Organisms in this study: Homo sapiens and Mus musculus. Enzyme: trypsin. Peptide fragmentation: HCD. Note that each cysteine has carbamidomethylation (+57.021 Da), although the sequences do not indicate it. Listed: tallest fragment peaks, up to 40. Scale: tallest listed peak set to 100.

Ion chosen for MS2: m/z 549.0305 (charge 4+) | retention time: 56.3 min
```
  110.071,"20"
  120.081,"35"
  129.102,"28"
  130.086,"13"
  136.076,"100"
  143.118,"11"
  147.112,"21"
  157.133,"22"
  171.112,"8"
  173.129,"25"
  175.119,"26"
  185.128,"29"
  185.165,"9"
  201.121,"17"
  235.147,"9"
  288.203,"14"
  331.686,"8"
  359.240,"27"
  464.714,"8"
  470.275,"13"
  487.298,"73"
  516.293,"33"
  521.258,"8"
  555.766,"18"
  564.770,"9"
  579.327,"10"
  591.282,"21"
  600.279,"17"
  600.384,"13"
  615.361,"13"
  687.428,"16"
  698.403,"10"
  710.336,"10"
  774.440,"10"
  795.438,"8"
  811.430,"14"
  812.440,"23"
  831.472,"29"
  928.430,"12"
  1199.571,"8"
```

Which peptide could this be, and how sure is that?
1. KHEALM[Oxidation]SDLSAYGSSIQALR: very high, 99%

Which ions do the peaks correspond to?
m/z 175.119: y1+
m/z 288.203: y2+
m/z 359.240: y3+
m/z 487.298: y4+
m/z 600.384: y5+
m/z 687.428: y6+
m/z 774.440: y7+
m/z 831.472: y8+
m/z 579.327: b5+
m/z 928.430: b8+
m/z 464.714: b8++
m/z 521.258: b9++
m/z 564.770: b10++
m/z 1199.571: b11+
m/z 710.336: b13++
m/z 470.275: y4-NH3+
m/z 555.766: b10-H2O++
m/z 591.282: b11-H2O++
m/z 157.133: AL-CO internal
m/z 185.128: AL internal
m/z 110.071: imm. H
m/z 136.076: imm. Y

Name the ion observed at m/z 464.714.
At m/z 464.714: b8++, corresponding to the first 8 residues (KHEALMSD), charge 2+.

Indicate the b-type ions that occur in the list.
b5, b8, b9, b10, b11 and b13.

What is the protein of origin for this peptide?
Spectrin alpha chain, non-erythrocytic 1 (SPTAN1, Q13813, Homo sapiens), residues 931 to 950 (shared; other genes: 1).